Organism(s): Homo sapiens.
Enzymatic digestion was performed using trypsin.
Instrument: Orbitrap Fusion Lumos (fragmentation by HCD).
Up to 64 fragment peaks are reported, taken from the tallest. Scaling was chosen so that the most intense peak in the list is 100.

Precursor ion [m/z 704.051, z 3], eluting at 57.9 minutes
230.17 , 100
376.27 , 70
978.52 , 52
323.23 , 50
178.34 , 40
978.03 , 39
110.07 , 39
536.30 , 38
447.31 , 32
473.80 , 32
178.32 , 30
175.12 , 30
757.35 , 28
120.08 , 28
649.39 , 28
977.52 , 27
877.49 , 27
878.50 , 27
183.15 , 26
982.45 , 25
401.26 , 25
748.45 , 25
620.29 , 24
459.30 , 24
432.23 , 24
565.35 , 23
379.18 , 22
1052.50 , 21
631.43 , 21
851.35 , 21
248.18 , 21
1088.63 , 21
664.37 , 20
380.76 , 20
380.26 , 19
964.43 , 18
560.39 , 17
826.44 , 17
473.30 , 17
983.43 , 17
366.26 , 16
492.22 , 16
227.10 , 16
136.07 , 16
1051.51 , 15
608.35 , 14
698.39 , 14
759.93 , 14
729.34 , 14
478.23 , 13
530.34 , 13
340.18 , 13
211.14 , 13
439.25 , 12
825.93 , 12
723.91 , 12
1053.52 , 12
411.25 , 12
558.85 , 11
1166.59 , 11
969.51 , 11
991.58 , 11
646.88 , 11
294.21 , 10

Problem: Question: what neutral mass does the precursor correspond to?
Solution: Neutral mass: 2109.131 Da; formula: (m/z − 1.00728) × 3.

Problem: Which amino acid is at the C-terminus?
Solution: K, that is, lysine.

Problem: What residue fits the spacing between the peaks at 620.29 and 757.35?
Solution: gap=137.06; residue=histidine (H); residue mass=137.06

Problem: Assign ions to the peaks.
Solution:
- y1 +K[TMT6plex], 376.27
- y2 +A, 447.31
- y3 +L, 560.39
- y4 +A, 631.43
- b2 +[TMT6plex]-SN[Deamidated], 432.23
- b4 +MG, 620.29
- b5 +H, 757.35
- b5(2+), 379.18
- b7 +PE, 983.43
- b7(2+), 492.22
- immonium H, 110.07
- cleaved tag, 230.17

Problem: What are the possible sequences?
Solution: [TMT6plex]-SN[Deamidated]MGHPEPASGLAALAK[TMT6plex]
Confidence: firm

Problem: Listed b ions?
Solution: b2, b4, b5 and b7.

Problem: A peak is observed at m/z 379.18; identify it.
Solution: Ion b5(2+) is the peak at m/z 379.18: the first 5 residues (SNMGH), charge 2+.

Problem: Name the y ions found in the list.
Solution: y1, y2, y3 and y4.

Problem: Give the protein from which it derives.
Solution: Fatty acid synthase (FASN, P49327), residues 327 to 343.